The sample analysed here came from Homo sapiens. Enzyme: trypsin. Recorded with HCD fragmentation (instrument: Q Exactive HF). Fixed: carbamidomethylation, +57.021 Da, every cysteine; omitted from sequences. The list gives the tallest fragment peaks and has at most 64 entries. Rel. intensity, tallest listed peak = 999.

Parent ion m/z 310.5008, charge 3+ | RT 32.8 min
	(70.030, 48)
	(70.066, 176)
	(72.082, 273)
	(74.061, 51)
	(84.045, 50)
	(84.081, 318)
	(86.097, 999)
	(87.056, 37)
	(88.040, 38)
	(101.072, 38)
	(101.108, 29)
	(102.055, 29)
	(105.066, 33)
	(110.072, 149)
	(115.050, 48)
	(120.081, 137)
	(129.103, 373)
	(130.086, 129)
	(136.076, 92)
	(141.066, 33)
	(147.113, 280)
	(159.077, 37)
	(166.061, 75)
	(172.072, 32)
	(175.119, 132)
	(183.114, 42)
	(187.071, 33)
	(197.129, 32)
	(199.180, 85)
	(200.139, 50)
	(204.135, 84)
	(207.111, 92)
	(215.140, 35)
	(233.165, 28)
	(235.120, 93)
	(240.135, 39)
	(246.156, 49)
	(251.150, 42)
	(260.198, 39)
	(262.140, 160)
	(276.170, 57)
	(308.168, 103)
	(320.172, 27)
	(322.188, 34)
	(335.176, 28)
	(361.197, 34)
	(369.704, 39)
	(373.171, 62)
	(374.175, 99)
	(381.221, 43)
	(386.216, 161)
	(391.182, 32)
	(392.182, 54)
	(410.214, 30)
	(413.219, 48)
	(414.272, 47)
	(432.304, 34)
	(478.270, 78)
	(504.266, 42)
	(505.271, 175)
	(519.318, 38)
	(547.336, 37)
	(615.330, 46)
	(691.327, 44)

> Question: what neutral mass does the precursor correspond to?
928.481 Da; that is (m/z − 1.00728) times 3.

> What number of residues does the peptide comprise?
Length: 8 residues.

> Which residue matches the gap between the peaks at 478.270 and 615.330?
Measured gap 137.060 versus residue mass 137.059: a match to histidine (H).

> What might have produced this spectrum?
SNLHAM(+15.99)IK 0.95

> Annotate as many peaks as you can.
y1(2+): 74.061
imm. K-NH3: 84.081
imm. L/I: 86.097
imm. N: 87.056
imm. K: 101.108
imm. H: 110.072
y1-H2O: 129.103
y1-NH3: 130.086
y1: 147.113
y2: 260.198
y5-CH4SO(2+): 276.170
y5(2+): 308.168
int. LHA: 322.188
y7-NH3(2+): 413.219
y4-CH4SO: 414.272
y4: 478.270
y5: 615.330

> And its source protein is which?
Pre-mRNA-processing factor 40 homolog A (PRPF40A, O75400), residues 234 to 241.